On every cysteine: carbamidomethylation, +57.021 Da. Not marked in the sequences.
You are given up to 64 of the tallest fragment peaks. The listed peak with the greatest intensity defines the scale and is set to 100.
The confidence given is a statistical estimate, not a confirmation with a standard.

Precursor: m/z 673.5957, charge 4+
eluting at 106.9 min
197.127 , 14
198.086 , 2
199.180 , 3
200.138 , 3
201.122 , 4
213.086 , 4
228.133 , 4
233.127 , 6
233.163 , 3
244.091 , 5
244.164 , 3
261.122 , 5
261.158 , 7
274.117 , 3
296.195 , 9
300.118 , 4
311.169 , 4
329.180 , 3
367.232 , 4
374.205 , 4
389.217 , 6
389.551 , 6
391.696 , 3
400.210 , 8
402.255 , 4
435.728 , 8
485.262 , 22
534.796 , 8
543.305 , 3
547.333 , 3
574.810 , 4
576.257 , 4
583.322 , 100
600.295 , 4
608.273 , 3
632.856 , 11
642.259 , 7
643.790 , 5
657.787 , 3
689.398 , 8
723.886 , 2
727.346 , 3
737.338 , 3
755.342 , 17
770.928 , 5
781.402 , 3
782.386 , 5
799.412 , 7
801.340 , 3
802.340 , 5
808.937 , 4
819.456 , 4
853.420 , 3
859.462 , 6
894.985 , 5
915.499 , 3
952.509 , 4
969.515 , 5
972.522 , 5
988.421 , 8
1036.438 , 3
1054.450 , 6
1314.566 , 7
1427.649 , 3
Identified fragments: 402.255 (y3); 799.412 (y7); 400.210 (y7(2+)); 435.728 (y8(2+)); 969.515 (y9); 485.262 (y9(2+)); 534.796 (y10(2+)); 583.322 (y11(2+)); 389.217 (y11(3+)); 632.856 (y12(2+)); 689.398 (y13(2+)); 770.928 (y14(2+)); 819.456 (y15(2+)); 642.259 (b5); 755.342 (b6); 1054.450 (b9); 576.257 (b10(2+)); 1314.566 (b11); 657.787 (b11(2+)); 1427.649 (b12); 781.402 (y7-H2O); 782.386 (y7-NH3); 391.696 (y7-NH3(2+)); 853.420 (y8-NH3); 574.810 (y11-NH3(2+)); 737.338 (b6-H2O); 1036.438 (b9-H2O); 727.346 (a6); 197.127 (VP internal); 213.086 (PD internal); 233.127 (PY-CO internal); 244.091 (DQ internal); 261.122 (PY internal); 296.195 (VPV internal); 300.118 (PDS internal); 367.232 (PVVA internal); 374.205 (PYL internal); 389.551 (y11(3+)+i)
Peptide: FNDQHIPDSPYLVPVVAPANDARR
Estimated confidence: 0.99
Chemical formula: C120H183N35O36 | Theoretical neutral mass: 2690.3565 Da | Explained intensity: 76% | Cleavages seen: 12 of 23 | Species: Sparus aurata | Stretches of unproven order: F1-H5, P7-S9, P18-D21, A22-R24

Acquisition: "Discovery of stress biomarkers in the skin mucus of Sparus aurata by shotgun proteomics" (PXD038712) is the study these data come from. Organism(s): Sparus aurata. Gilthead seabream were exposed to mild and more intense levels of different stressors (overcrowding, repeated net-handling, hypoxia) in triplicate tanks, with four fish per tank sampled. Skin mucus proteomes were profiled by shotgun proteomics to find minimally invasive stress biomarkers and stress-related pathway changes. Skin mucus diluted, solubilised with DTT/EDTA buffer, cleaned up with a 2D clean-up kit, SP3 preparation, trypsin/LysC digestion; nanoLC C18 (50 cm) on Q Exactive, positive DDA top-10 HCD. The protein sample was treated with trypsin for digestion. Spectra were acquired on Q Exactive.